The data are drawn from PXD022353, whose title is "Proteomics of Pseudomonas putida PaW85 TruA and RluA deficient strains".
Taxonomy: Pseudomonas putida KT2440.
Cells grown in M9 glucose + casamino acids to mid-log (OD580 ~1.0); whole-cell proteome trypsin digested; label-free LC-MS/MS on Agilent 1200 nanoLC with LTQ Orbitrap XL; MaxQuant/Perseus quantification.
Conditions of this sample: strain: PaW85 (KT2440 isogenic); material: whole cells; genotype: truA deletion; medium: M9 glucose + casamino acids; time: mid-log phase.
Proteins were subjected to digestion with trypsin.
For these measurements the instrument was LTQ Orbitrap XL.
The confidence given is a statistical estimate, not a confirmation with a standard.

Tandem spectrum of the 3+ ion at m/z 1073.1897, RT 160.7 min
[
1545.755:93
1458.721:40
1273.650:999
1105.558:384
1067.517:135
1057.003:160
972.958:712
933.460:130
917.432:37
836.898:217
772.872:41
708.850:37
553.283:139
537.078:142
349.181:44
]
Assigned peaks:
m/z 349.181: y3 +SSR
m/z 1105.558: y10
m/z 553.283: y10++
m/z 1273.650: y12 +PA
m/z 1458.721: y14 +GQ
m/z 1545.755: y15 +S
m/z 933.460: b9
m/z 708.850: b13++
m/z 772.872: b14++ +Q
m/z 836.898: b15++ +Q
m/z 972.958: b18++ +SGQ
m/z 1057.003: b20++ +PA
m/z 1067.517: precursor-NH3+++
Likeliest peptide: ALRDGFMAAHFQAQQSGQPAPAVQVFDSSR
Match confidence: 90%
Modifications: none | Formula: C140H213N43O43S | Theoretical neutral mass: 3216.5523 Da | Cleavages seen: 8 of 29 | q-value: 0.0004 | Protein: Lipoprotein (PP_1325, Q88N87) | Taxon: Pseudomonas putida